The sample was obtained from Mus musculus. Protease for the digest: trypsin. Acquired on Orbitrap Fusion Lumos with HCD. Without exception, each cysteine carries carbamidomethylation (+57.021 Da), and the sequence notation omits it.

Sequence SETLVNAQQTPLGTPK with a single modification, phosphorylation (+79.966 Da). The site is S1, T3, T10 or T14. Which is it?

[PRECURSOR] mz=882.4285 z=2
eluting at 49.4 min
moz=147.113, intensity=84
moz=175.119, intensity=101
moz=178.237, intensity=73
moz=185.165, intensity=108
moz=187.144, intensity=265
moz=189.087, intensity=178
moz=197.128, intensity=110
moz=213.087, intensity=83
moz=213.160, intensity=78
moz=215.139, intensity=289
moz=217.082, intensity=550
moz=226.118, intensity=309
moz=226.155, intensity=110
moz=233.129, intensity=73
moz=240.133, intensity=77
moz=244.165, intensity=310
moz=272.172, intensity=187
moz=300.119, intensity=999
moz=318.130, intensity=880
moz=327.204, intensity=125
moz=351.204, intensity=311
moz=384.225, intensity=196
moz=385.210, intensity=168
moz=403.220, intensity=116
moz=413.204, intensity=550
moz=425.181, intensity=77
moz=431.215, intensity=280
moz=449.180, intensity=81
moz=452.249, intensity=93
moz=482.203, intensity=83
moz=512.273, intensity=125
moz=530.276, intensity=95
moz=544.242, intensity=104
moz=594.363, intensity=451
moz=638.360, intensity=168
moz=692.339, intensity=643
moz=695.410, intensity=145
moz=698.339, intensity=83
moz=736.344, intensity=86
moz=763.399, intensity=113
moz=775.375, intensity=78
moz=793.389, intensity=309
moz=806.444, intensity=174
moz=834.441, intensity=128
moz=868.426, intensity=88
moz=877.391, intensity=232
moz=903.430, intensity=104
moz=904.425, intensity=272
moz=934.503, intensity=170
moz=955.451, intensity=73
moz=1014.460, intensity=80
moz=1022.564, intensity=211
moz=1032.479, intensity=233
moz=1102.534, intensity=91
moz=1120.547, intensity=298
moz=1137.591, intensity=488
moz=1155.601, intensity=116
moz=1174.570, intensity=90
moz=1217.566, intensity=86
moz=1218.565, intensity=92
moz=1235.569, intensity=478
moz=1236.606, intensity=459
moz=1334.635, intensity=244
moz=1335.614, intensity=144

T14, not T10, is consistent with y3 at 425.181, y4 at 482.203 and y6 at 692.339. The ion evidence from b3 at 318.130, y6 at 692.339 and y7 at 793.389 matches a modified T14 and not a modification on T3. Agreement with b2 at 217.082, b3 at 318.130 and y6 at 692.339 is found for T14 but not for S1. The position is T14, as in SETLVNAQQTPLGT(ph)PK.

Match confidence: very likely
Matched peaks:
y1	147.113
y2	244.165
y3	425.181
y4	482.203
y6	692.339
y7	793.389
y10	1120.547
b2	217.082
b3	318.130
b4	431.215
b5	530.276
y2-H2O	226.155
y3-H3PO4	327.204
y4-H3PO4	384.225
y6-H3PO4	594.363
y7-H3PO4	695.410
y7-H2O	775.375
y8-H2O	903.430
y8-NH3	904.425
y9-NH3	1032.479
y10-H3PO4	1022.564
y10-H2O	1102.534
y11-NH3	1217.566
b3-H2O	300.119
b4-H2O	413.204
b5-H2O	512.273
b7-NH3	698.339
a2	189.087
a4	403.220
int. LV-CO	185.165
int. TL-CO	187.144
int. TL-H2O	197.128
int. LV	213.160
int. TL	215.139
int. PLGT(ph)	449.180
y11-NH3 M+1	1218.565